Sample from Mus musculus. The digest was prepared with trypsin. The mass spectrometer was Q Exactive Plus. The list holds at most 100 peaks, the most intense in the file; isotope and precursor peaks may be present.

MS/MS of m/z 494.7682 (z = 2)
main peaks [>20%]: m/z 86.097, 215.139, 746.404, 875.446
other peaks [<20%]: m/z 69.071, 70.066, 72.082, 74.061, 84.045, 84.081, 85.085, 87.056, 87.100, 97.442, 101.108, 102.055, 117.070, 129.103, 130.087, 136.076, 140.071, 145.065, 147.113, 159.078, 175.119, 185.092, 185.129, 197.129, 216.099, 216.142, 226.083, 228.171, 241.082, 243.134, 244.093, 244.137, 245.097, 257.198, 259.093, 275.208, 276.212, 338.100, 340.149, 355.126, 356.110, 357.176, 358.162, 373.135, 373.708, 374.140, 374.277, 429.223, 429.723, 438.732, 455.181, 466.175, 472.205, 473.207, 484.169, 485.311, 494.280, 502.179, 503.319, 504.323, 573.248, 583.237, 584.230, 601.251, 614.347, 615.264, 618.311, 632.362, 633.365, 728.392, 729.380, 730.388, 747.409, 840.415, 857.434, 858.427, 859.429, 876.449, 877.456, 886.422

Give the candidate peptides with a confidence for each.
IENEEVKK
Conf.: 0.99

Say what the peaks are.
immonium V = 72.08 | immonium E-H2O = 84.05 | immonium K-NH3 = 84.08 | immonium K-NH3+i = 85.09 | immonium L/I = 86.10 | immonium N = 87.06 | immonium L/I+i = 87.10 | immonium K = 101.11 | immonium E = 102.06 | y1-H2O = 129.10 | y1-NH3 = 130.09 | y1 = 147.11 | a2 = 215.14 | int. EN-CO = 216.10 | a2+i = 216.14 | int. EN-H2O = 226.08 | int. VK = 228.17 | int. EE-H2O = 241.08 | b2 = 243.13 | int. EN = 244.09 | b2+i = 244.14 | int. EN+i = 245.10 | y2-H2O = 257.20 | int. EE = 259.09 | y2 = 275.21 | y2+i = 276.21 | b3-NH3 = 340.15 | int. ENE-H2O = 355.13 | b3 = 357.18 | int. EEV = 358.16 | int. ENE = 373.14 | y6^2 = 373.71 | int. ENE+i = 374.14 | y3 = 374.28 | y7-H2O^2 = 429.22 | y7-H2O^2+i = 429.72 | int. NEEV = 472.21 | int. NEEV+i = 473.21 | y4-H2O = 485.31 | int. ENEE = 502.18 | y4 = 503.32 | y4+i = 504.32 | y5-H2O = 614.35 | b5 = 615.26 | y5 = 632.36 | y5+i = 633.37 | y6-H2O = 728.39 | y6-NH3 = 729.38 | y6-NH3+i = 730.39 | y6 = 746.40 | y6+i = 747.41 | y7-H2O = 857.43 | y7 = 875.45 | y7+i = 876.45 | y7+2i = 877.46

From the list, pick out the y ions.
y1, y2, y3, y4, y5, y6 and y7.

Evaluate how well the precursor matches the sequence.
Calculated m/z: 494.7691; error: -1.8 ppm.

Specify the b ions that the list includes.
b2, b3 and b5.

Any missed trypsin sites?
The number of missed sites is 1: after K7.